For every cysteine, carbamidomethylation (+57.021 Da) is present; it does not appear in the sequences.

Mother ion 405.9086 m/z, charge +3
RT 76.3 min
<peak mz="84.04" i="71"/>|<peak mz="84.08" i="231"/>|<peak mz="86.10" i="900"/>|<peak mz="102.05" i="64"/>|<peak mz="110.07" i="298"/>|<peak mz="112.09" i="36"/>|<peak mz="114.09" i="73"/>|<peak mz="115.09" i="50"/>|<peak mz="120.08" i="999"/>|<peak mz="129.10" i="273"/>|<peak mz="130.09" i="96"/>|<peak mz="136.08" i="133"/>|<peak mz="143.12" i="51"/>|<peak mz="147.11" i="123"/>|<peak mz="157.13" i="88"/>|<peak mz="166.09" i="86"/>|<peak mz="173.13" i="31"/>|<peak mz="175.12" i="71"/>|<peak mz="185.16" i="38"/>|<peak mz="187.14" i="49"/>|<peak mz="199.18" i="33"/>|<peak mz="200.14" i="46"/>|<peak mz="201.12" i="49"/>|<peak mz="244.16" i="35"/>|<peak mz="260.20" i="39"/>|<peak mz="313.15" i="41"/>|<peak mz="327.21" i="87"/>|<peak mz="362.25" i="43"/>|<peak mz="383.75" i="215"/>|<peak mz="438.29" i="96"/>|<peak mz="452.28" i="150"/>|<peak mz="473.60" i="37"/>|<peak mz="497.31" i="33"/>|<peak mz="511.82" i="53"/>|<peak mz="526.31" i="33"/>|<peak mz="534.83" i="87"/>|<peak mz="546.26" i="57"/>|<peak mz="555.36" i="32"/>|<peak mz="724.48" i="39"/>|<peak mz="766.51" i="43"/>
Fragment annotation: 166.09 [y(1) +F], 313.15 [y(2) +F], 327.21 [b(3) +RVA], 497.31 [b(5) +LG], 766.51 [b(7) +IR], 383.75 [b(7)^2], 452.28 [b(8)^2 +H], 120.08 [b(2)-17^2], 86.10 [imm L/I], 110.07 [imm H], 112.09 [imm R-17]
Top candidate: RVALGIRHFF, probability 95%
PTMs: none | Chemical formula: C58H90N18O11 | Precursor error: +0.3 ppm | Backbone bonds with an ion: 5 of 9 | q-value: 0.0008

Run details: For digestion, trypsin was used. MS/MS on Q Exactive Plus, fragmentation by HCD.